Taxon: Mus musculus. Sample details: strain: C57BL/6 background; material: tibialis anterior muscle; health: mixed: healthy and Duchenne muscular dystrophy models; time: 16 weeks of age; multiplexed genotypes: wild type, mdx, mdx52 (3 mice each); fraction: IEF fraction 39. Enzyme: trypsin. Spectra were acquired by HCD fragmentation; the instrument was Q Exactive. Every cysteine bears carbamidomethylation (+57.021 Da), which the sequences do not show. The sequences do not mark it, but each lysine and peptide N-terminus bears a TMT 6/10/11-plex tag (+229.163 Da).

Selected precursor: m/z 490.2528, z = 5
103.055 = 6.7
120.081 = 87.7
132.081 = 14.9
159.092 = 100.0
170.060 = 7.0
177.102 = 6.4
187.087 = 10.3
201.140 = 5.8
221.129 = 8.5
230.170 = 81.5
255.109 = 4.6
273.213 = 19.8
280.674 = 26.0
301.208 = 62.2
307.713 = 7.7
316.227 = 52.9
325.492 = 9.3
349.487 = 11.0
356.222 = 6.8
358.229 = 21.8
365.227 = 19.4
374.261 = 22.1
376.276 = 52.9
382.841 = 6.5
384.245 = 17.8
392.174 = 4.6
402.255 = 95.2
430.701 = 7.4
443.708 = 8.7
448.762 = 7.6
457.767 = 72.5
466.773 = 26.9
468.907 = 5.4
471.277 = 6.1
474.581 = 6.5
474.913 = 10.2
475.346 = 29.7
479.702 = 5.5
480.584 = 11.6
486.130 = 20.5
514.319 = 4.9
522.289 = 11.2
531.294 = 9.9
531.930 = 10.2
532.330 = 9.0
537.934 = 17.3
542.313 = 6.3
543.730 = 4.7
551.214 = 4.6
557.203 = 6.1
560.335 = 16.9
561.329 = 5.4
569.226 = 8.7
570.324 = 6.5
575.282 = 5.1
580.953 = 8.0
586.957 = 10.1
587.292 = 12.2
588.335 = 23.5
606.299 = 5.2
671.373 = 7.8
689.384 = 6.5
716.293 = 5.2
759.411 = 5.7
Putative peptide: ATWTFGDQVLEEGDRVK plus a calcium ion in place of two protons (+37.947 Da), site not determined
Estimated probability: 90%
Lower-ranked matches: none
Source protein: Titin (Ttn, A2ASS6) | Protein's organism: Mus musculus | Observed mass: 2446.228 Da
Identified fragments: 376.276 = y(1)+, 475.346 = y(2)+, 316.227 = y(3)++, 466.773 = y(6)++, 531.294 = y(7)++, 537.934 = y(12)+++, 586.957 = y(13)+++, 301.208 = b(1)+, 402.255 = b(2)+, 588.335 = b(3)+, 689.384 = b(4)+, 307.713 = y(3)-NH3++, 365.227 = y(4)-NH3++, 457.767 = y(6)-H2O++, 522.289 = y(7)-H2O++, 384.245 = b(2)-H2O+, 570.324 = b(3)-H2O+, 671.373 = b(4)-H2O+, 273.213 = a(1)+, 374.261 = a(2)+, 560.335 = a(3)+, 486.130 = internal-FGD[Cation:Ca]Q, 120.081 = F immonium, 159.092 = W immonium, 230.170 = cleaved tag, 587.292 = y(13)+++ iso1